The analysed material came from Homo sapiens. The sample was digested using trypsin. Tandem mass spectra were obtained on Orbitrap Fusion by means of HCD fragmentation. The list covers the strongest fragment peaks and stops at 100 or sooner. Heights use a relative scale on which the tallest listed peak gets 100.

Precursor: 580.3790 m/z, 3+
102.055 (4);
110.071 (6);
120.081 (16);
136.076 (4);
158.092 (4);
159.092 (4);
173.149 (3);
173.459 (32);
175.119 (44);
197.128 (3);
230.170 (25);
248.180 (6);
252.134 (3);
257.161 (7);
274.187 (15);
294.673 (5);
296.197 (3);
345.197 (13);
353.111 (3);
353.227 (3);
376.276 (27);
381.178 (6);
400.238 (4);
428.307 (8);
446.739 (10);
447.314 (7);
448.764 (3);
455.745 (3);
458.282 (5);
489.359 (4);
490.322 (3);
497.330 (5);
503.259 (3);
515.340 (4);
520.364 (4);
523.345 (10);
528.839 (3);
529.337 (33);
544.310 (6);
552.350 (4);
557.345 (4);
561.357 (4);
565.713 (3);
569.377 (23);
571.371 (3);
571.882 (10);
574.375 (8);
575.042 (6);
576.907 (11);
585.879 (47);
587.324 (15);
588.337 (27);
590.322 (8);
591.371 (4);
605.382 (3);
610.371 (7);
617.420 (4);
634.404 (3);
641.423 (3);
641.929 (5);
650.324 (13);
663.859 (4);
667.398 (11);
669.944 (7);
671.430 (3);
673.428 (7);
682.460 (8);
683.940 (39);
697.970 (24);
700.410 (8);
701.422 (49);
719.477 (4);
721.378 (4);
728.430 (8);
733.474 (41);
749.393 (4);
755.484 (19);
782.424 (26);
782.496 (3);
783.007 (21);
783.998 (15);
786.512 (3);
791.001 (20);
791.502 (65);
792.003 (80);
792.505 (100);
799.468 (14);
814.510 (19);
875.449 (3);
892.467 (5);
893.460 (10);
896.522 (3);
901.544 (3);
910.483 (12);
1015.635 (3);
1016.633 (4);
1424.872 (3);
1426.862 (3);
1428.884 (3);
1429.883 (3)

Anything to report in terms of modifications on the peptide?
Yes, record a TMT 6/10/11-plex tag on the N-terminus and a TMT 6/10/11-plex tag on K5.

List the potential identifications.
- [TMT6plex]-DLEIK[TMT6plex]IPVVVR | near certain

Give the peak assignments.
102.055 = imm E, 158.092 = y1-NH3, 175.119 = y1, 230.170 = tag ion, 257.161 = y2-NH3, 274.187 = y2, 296.197 = internal-PVV, 345.197 = b1, 458.282 = b2, 520.364 = y7++, 529.337 = b5++, 552.350 = y5-NH3, 569.377 = y5, 574.375 = prec-H2O+++, 576.907 = y8++, 585.879 = b6++, 587.324 = b3, 634.404 = b7++, 641.423 = y9++, 682.460 = y6, 683.940 = b8++, 697.970 = y10++, 700.410 = b4, 733.474 = b9++, 783.007 = b10++

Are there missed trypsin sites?
The missed-cleavage count is 1, with no cut after K5.